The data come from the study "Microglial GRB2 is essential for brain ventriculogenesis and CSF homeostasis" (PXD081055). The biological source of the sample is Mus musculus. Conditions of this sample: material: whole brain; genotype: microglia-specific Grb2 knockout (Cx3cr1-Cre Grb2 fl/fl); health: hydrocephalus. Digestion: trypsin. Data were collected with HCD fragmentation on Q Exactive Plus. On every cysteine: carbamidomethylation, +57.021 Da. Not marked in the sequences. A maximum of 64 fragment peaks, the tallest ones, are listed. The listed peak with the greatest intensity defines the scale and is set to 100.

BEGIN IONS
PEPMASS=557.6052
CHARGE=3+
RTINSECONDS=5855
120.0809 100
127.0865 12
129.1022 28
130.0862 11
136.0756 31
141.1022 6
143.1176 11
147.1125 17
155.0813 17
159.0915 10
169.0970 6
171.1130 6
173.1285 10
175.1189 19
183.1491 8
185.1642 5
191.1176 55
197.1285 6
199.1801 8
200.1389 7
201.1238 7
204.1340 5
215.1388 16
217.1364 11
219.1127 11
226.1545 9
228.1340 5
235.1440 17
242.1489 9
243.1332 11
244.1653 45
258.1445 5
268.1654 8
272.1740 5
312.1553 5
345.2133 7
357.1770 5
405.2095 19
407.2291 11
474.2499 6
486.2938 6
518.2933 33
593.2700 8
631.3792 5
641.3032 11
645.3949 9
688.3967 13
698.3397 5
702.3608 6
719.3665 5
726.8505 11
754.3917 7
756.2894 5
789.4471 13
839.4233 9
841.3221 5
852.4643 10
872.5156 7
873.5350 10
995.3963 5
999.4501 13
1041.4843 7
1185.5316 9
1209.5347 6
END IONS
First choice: AFGPLWCHEDITPK [99%]
Modified residues: only the fixed ones
Formula: C77H111N19O21S
Monoisotopic mass: 1669.7923 Da
Precursor error: +0.9 ppm
Share of listed intensity explained: 52%
Cleavages seen: 9 of 13
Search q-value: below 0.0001
From protein: Protein furry homolog (Fry, E9Q8I9)
Neutral mass: 1669.794 Da
Residues whose order the peaks leave open: A1-F2, P4-L5, E9-I11
What each peak is:
120.0809: imm F
127.0865: internal-GP-CO
129.1022: y1-H2O
130.0862: y1-NH3
147.1125: y1
155.0813: internal-GP
159.0915: imm W
191.1176: a2
197.1285: internal-IT-H2O
215.1388: internal-IT
219.1127: b2
226.1545: y2-H2O
244.1653: y2
268.1654: internal-GPL
345.2133: y3
593.2700: y9 2+
641.3032: y10-NH3 2+
698.3397: y11 2+
702.3608: y6
726.8505: y12 2+
839.4233: y7
999.4501: y8
1185.5316: y9